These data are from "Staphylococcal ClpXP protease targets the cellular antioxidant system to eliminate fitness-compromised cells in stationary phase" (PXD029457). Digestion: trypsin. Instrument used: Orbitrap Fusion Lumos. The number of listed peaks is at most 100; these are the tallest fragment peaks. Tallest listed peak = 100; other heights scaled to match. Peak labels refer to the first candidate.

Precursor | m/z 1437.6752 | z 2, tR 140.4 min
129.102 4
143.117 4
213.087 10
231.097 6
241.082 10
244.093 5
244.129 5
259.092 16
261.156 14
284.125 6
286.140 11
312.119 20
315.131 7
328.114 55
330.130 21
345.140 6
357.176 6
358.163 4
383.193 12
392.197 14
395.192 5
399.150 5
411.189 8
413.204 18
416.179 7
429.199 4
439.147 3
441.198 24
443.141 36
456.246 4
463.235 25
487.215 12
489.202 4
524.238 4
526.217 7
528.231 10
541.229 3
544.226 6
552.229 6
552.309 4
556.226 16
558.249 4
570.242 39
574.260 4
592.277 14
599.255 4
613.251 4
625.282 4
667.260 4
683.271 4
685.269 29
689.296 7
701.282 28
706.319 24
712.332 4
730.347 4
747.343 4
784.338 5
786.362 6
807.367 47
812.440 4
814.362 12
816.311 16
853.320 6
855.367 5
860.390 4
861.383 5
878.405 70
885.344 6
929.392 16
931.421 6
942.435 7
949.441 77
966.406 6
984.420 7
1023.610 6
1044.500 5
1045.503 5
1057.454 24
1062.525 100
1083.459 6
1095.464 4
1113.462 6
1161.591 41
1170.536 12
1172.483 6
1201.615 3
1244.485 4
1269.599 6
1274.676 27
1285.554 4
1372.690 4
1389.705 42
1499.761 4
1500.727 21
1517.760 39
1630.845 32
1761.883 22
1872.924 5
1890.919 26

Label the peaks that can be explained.
y2 at 261.156, y3 at 392.197, y4 at 463.235, y5 at 592.277, y6 at 706.319, y7 at 807.367, y8 at 878.405, y9 at 949.441, y10 at 1062.525, y11 at 1161.591, y12 at 1274.676, y13 at 1389.705, y14 at 1517.760, y15 at 1630.845, y16 at 1761.883, y17 at 1890.919, b2 at 259.092, b3 at 330.130, b4 at 429.199, b5 at 544.226, b9 at 984.420, b10 at 1113.462, y1-H2O at 129.102, y2-NH3 at 244.129, y5-H2O at 574.260, y6-NH3 at 689.296, y8-H2O at 860.390, y8-NH3 at 861.383, y9-H2O at 931.421, y10-NH3 at 1045.503, y13-NH3 at 1372.690, y14-H2O at 1499.761, y14-NH3 at 1500.727, y17-H2O at 1872.924, b2-H2O at 241.082, b3-H2O at 312.119, b4-H2O at 411.189, b5-H2O at 526.217, b8-H2O at 853.320, b9-H2O at 966.406, a2 at 231.097, int DP at 213.087, int QD at 244.093, int AVD at 286.140, int NEA at 315.131, int DPD at 328.114, int TNE at 345.140, int LQD at 357.176, int DIE at 358.163, int AVDP at 383.193, int ATNE at 416.179, int PDDI at 441.198, int DPDD at 443.141, int QDLV at 456.246, int DIEM at 489.202, int PDDIE at 570.242, int PDDIEM at 701.282

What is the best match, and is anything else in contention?
EEAVDPDDIEMLQDLVLAATNEAMNK (confidence 99%)

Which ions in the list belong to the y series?
y2, y3, y4, y5, y6, y7, y8, y9, y10, y11, y12, y13, y14, y15, y16 and y17.

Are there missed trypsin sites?
None.

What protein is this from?
Nucleoid-associated protein SAV0479 (SAV0479, P67262), residues 59 to 84.